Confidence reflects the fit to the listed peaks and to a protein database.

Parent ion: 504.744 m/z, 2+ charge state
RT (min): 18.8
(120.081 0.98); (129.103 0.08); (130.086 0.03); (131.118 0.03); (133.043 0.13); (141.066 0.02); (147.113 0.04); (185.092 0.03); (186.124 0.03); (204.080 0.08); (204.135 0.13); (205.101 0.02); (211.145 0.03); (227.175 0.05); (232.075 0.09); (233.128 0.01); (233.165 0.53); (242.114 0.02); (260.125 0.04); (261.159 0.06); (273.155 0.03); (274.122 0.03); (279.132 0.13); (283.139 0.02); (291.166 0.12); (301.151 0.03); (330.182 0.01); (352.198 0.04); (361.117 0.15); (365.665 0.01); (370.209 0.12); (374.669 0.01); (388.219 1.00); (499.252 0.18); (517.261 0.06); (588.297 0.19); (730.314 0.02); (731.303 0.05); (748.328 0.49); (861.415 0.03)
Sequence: FLC[Carbamidomethyl]AEPSGK (confidence 99%)
Modified residues: carbamidomethylation on C3
Elemental formula: C44H69N11O14S
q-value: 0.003
Observed mass: 1007.473 Da
Residues whose order the peaks leave open: none
Peak assignments: 120.081 = imm F; 129.103 = y1-H2O; 130.086 = y1-NH3; 133.043 = imm C(cam); 147.113 = y1; 185.092 = int(PS); 186.124 = y2-H2O; 204.080 = int(C[Carbamidomethyl]A-CO); 204.135 = y2; 232.075 = int(C[Carbamidomethyl]A); 233.165 = a2; 242.114 = int(PSG); 261.159 = b2; 273.155 = y3-H2O; 274.122 = int(LC[Carbamidomethyl]); 291.166 = y3; 361.117 = int(C[Carbamidomethyl]AE); 365.665 = y7-H2O++; 370.209 = y4-H2O; 374.669 = y7++; 388.219 = y4; 499.252 = y5-H2O; 517.261 = y5; 588.297 = y6; 730.314 = y7-H2O; 731.303 = y7-NH3; 748.328 = y7; 861.415 = y8

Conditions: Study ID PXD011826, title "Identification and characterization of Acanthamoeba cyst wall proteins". Sample from Acanthamoeba castellanii str. Neff. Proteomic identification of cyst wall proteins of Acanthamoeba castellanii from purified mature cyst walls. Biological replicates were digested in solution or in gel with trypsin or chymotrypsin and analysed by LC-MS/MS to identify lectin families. Cysts bead-beaten, cyst walls purified on Percoll gradient and membrane filtration, reduced, alkylated, trypsin or chymotrypsin digestion; C18 nanoUPLC, 2-40% ACN gradient 40 or 90 min, Q Exactive or Q Exactive HF, data-dependent. Digestion enzyme: trypsin.